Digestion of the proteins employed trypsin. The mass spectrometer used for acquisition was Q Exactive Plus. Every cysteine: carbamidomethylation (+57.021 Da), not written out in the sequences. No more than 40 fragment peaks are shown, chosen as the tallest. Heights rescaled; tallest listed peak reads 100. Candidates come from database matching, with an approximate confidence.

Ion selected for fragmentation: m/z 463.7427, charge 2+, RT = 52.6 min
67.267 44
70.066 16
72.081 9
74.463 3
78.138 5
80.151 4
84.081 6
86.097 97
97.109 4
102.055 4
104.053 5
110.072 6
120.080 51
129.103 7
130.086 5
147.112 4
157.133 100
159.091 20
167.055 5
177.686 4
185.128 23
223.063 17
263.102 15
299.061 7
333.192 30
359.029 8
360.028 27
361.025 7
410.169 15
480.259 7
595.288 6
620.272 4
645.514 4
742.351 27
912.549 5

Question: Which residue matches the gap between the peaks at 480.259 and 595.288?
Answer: The interval measures 115.029 and matches aspartate (D), residue mass 115.027.

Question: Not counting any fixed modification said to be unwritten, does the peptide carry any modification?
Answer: No, nothing to report.

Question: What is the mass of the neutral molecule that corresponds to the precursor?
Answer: The m/z less the proton mass (1.00728), all multiplied by 2, is 925.471 Da.

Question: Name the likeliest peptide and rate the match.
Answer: AIFDFWK
Reliability: high, 99%

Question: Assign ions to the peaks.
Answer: {"84.081": "immonium K-17", "86.097": "immonium L/I", "120.080": "immonium F", "129.103": "y1-18", "130.086": "y1-17", "147.112": "y1", "157.133": "a2", "159.091": "immonium W", "185.128": "b2", "263.102": "int. FD", "333.192": "y2", "410.169": "int. FDF", "480.259": "y3", "595.288": "y4", "742.351": "y5"}

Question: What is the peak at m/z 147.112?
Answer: The peak at m/z 147.112 is the ion y1, which here means the last residue (K), charge 1+.

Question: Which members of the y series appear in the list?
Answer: y1, y2, y3, y4 and y5.

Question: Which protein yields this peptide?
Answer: MIF4G-like type 2 domain-containing protein (TGGT1_249610, S7WG84), residues 1000 to 1006.